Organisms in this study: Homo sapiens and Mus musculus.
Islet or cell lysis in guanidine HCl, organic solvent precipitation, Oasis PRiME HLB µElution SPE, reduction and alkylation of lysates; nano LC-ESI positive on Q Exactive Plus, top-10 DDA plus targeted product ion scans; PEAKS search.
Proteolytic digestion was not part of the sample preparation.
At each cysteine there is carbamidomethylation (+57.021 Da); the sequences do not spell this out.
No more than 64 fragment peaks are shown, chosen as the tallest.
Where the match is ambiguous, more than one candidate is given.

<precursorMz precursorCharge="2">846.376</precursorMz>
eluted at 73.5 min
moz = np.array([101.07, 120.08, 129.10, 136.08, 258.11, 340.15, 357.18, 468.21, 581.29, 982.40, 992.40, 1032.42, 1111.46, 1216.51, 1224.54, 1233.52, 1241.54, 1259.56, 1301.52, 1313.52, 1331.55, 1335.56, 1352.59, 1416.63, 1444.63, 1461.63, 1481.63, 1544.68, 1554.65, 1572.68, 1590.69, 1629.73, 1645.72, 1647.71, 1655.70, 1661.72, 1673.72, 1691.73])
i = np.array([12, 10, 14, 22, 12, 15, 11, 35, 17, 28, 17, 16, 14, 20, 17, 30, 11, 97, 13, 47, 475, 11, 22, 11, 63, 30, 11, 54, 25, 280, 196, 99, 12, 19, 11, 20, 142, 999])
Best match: TIEDFESMNTYLQT
Conf.: leaning
Measured neutral mass: 1690.737 Da
Fragment assignments: 120.08 is imm F, 136.08 is imm Y, 1216.51 is y10-NH3, 1233.52 is y10, 1313.52 is b11-H2O, 1331.55 is b11, 1416.63 is a12, 1444.63 is b12, 1544.68 is a13, 1554.65 is b13-H2O, 1572.68 is b13, 1590.69 is y13, 1691.73 is parent